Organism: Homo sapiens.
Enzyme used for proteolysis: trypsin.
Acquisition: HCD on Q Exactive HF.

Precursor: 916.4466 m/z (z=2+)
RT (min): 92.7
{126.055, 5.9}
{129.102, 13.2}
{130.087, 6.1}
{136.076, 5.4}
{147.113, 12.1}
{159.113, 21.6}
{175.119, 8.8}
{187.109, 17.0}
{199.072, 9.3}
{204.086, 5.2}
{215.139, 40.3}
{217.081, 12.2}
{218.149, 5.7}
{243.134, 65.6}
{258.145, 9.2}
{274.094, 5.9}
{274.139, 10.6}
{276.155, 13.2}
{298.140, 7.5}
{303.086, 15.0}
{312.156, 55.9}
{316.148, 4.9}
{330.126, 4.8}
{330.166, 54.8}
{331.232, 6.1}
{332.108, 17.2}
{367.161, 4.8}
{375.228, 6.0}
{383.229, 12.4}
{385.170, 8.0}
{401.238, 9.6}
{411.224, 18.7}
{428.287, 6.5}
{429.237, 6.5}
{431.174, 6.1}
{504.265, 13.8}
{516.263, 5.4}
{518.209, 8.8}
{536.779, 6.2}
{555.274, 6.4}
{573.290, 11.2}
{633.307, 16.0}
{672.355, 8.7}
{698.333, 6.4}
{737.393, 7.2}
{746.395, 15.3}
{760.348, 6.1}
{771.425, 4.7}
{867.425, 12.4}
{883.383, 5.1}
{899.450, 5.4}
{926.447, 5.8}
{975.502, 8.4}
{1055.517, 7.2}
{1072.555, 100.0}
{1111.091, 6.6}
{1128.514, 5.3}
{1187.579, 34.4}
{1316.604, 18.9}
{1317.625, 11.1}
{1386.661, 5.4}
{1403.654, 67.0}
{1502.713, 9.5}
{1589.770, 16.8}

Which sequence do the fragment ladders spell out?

Neutral precursor mass: 1830.879 Da, from m/z 916.4466 at charge 2+.

y series (read from the C-terminus; start 19.018, water plus a proton):
y1 147.113: +128.095 = K
y2 276.155: +129.042 = E
y3 375.228: +99.073 = V
y4 504.265: +129.037 = E
y5 633.307: +129.042 = E
y6 746.395: +113.088 = L/I
y8 975.502: +229.107 = possibly Q + T
y9 1072.555: +97.053 = P
y10 1187.579: +115.024 = D
y11 1316.604: +129.025 = E
y12 1403.654: +87.050 = S
y13 1502.713: +99.059 = V
Between the last y ion and the whole peptide (MH+): 329.17 = an unresolved gap

b series, N-terminal residue first, counted from a proton (1.007):
b2 243.134: +242.127 = possibly E + L/I, or K + N
b3 330.166: +87.032 = S
b4 429.237: +99.071 = V
b5 516.263: +87.026 = S
b7 760.348: +244.085 = possibly D + E, or M(+15.99) + P

Result: <gap 242.127>SVSEDP<gap 229.107>LEEVEK, incomplete where a mass is shown. Any L could be I.

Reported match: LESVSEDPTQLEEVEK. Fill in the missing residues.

242.127 Da is LE, whose residues add up to 242.127.
229.107 Da is TQ, whose residues add up to 229.106.
Whole peptide: calculated 1830.873 Da, measured 1830.879.

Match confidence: almost certain, 99%
Matched peaks:
129.102	y1-H2O
130.087	y1-NH3
147.113	y1
159.113	internal SV-CO
187.109	internal SV
199.072	internal ES-H2O
215.139	a2
217.081	internal ES
243.134	b2
258.145	y2-H2O
274.139	internal SVS
276.155	y2
298.140	internal ESV-H2O
312.156	b3-H2O
316.148	internal ESV
330.166	b3
332.108	internal SED
375.228	y3
401.238	a4
411.224	b4-H2O
429.237	b4
431.174	internal VSED
504.265	y4
516.263	b5
536.779	y9++
633.307	y5
698.333	internal PTQLEE
746.395	y6
760.348	b7
975.502	y8
1055.517	y9-NH3
1072.555	y9
1187.579	y10
1316.604	y11
1403.654	y12
1502.713	y13
1589.770	y14